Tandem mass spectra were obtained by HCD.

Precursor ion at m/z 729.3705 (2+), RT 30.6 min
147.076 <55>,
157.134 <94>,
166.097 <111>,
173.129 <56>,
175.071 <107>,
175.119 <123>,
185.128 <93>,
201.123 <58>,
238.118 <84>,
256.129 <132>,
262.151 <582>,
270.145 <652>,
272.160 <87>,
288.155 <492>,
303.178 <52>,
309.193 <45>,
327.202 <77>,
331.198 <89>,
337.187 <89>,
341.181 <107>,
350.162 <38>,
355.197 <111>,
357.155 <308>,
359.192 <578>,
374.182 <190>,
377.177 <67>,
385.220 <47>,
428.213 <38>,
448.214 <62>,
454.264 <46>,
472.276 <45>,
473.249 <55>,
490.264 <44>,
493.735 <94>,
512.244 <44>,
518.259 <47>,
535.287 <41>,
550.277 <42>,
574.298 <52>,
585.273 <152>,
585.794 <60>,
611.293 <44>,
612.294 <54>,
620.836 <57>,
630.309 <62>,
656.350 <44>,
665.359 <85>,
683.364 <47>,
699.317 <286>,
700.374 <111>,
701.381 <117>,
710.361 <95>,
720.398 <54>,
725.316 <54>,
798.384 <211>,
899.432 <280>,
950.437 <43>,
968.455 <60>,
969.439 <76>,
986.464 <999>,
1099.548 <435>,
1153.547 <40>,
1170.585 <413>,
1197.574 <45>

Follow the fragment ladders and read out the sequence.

The precursor at m/z 729.3705, charge 2+, has a neutral mass of 1456.726 Da.

y fragments, read from the C-terminus, starting with one water and one proton (19.018):
y1 175.119: +156.101 = R
y2 262.151: +87.032 = S
y3 377.177: +115.026 = D
y4 448.214: +71.037 = A
y5 585.273: +137.059 = H
y6 699.317: +114.044 = N
y7 798.384: +99.067 = V
y8 899.432: +101.048 = T
y9 986.464: +87.032 = S
y10 1099.548: +113.084 = L/I
y11 1170.585: +71.037 = A
The last y ion falls 287.15 short of MH+, which corresponds to a gap that could be M + R

Take a proton (1.007) as the start and read the b series from the N-terminus:
b2 175.071: +174.064 = maybe S + S
b3 288.155: +113.084 = L/I
b4 359.192: +71.037 = A
b5 472.276: +113.084 = L/I

Together the steps give {174.064}LALSTVNHADSR, with each open stretch written as its mass. Any L could be I.

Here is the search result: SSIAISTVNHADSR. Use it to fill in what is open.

174.064 = SS (calculated 174.064)
The peptide's calculated mass is 1456.727 Da.

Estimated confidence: 99%
Fragment assignments: 147.08 (a2) | 157.13 (internal-IA-CO) | 173.13 (internal-SI-CO) | 175.07 (b2) | 175.12 (y1) | 185.13 (internal-IA) | 201.12 (internal-SI) | 262.15 (y2) | 270.15 (b3-H2O) | 272.16 (internal-SIA) | 288.16 (b3) | 331.20 (a4) | 341.18 (b4-H2O) | 359.19 (b4) | 377.18 (y3) | 448.21 (y4) | 454.26 (b5-H2O) | 472.28 (b5) | 493.74 (y9++) | 550.28 (y10++) | 585.27 (y5) | 585.79 (y11++) | 699.32 (y6) | 798.38 (y7) | 899.43 (y8) | 968.46 (y9-H2O) | 969.44 (y9-NH3) | 986.46 (y9) | 1099.55 (y10) | 1170.59 (y11)